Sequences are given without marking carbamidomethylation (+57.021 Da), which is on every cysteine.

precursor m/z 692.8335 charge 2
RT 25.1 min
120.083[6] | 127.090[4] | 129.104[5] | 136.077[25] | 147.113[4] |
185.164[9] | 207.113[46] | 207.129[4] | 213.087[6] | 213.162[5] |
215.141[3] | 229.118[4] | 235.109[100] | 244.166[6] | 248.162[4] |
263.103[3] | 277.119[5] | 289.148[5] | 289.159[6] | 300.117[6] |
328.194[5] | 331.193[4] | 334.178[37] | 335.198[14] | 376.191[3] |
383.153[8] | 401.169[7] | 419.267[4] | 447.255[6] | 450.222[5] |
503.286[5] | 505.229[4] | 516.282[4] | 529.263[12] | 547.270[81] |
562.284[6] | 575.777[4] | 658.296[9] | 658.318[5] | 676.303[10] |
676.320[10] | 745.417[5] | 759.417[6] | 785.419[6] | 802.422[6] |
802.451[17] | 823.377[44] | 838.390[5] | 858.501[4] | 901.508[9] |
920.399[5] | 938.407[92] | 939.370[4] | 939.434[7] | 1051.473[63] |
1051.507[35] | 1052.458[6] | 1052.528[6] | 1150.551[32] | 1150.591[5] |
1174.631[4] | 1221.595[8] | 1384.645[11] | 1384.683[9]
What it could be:
- YAVLDFEPDSTK [confident, 99%]
Modifications: none
Molecular formula: C63H93N13O22
Error: -2.4 ppm
Explained intensity: 71%
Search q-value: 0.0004
From protein: ADF-H domain-containing protein (TcWFU_004696, A0ABR4Q656)
Residues: 60-71
Measured neutral mass: 1383.652 Da
Matched peaks:
F immonium: 120.083
Y immonium: 136.077
y1: 147.113
a2: 207.113
int. PD: 213.087
int. LD: 229.118
b2: 235.109
y2: 248.162
int. DF: 263.103
int. FE: 277.119
int. PDS: 300.117
b3: 334.178
y3: 335.198
int. PDST: 401.169
a4: 419.267
b4: 447.255
y4: 450.222
int. LDFE: 505.229
y5-H2O: 529.263
y5: 547.270
b5: 562.284
y10++: 575.777
y6-H2O: 658.296
y6: 676.320
y7: 823.377
b7: 838.390
y8-H2O: 920.399
y8: 938.407
y9: 1051.507
y10: 1150.551
y11: 1221.595

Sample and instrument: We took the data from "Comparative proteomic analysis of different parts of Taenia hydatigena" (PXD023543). The sample was sourced from Taenia hydatigena. The digest was prepared with trypsin. The mass spectrometer was TripleTOF 5600.